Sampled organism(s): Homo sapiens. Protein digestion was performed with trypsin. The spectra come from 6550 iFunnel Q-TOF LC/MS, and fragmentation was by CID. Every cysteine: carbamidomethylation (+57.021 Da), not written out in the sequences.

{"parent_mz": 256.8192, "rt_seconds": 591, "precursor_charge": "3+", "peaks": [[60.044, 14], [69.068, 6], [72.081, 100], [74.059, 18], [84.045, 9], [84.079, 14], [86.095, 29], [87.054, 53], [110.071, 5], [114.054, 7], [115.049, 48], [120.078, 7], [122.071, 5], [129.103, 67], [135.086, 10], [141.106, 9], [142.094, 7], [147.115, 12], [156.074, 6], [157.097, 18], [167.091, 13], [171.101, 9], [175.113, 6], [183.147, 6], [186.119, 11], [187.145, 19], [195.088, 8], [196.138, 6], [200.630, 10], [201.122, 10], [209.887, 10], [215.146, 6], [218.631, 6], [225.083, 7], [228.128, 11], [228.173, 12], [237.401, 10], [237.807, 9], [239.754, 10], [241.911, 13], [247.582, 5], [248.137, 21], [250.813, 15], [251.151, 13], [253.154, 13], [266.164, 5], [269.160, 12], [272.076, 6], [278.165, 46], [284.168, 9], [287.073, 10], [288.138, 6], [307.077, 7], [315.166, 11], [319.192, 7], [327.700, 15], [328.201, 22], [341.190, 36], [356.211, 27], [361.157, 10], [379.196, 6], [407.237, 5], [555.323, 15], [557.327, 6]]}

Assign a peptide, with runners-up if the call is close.
GGVTLGHK
Reliability: strong

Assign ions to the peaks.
{"72.081": "V immonium", "129.103": "y1-H2O", "87.054": "a2", "115.049": "b2", "278.165": "y5 2+", "341.190": "y3", "86.095": "L/I immonium", "356.211": "y7 2+", "157.097": "int(GV)", "74.059": "y1 2+", "250.813": "prec-H2O 3+", "327.700": "y6 2+", "555.323": "y5", "84.079": "K-NH3 immonium", "167.091": "int(GH-CO)", "269.160": "y5-H2O 2+", "147.115": "y1", "315.166": "b4", "201.122": "int(VT)", "171.101": "y3 2+", "237.807": "y7 3+", "284.168": "y2", "195.088": "int(GH)", "319.192": "y6-NH3 2+", "110.071": "H immonium"}